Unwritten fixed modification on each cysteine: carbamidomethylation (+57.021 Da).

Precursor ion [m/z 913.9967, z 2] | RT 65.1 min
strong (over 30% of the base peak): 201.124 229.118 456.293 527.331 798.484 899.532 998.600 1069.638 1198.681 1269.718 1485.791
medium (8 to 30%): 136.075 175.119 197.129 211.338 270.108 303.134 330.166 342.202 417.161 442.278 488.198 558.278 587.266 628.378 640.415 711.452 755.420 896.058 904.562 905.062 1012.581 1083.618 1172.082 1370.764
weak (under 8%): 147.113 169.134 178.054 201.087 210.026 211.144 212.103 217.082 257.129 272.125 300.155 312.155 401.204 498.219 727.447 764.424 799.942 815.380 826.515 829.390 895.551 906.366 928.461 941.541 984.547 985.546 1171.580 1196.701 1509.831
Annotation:
* 175.12 = y1+
* 456.29 = y4+
* 527.33 = y5+
* 640.42 = y6+
* 711.45 = y7+
* 798.48 = y8+
* 899.53 = y9+
* 998.60 = y10+
* 1069.64 = y11+
* 1198.68 = y12+
* 1269.72 = y13+
* 1370.76 = y14+
* 1485.79 = y15+
* 799.94 = y16++
* 229.12 = b2+
* 342.20 = b3+
* 558.28 = b5+
* 829.39 = b8+
* 928.46 = b9+
* 201.12 = a2+
* 201.09 = int AE
* 217.08 = int N(deam)T
* 272.13 = int AEA
* 300.16 = int EAV
* 312.16 = int LN(deam)T-H2O
* 330.17 = int LN(deam)T
* 401.20 = int LN(deam)TA
* 417.16 = int N(deam)TAE
ID: DLLN(deam)TAEAVTSAIAPALR (very strong)
Chemical formula: C79H135N21O28
Monoisotopic mass: 1825.9785 Da
Precursor error: +0.2 ppm
Bond coverage: 14 of 17
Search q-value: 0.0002
Protein's organism: Synechocystis sp.

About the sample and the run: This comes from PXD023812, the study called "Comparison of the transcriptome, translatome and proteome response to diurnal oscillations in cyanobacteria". Sample source (organism): Synechocystis sp. PCC 6803 substr. GT-I. The sample: strain: PCC 6803 substrain GT-I; material: cells; medium: BG-11; setting: turbidostat photobioreactor, artificial day-night light regime, 7% CO2. Enzyme: trypsin. Fragmentation: HCD; instrument: Q Exactive HF.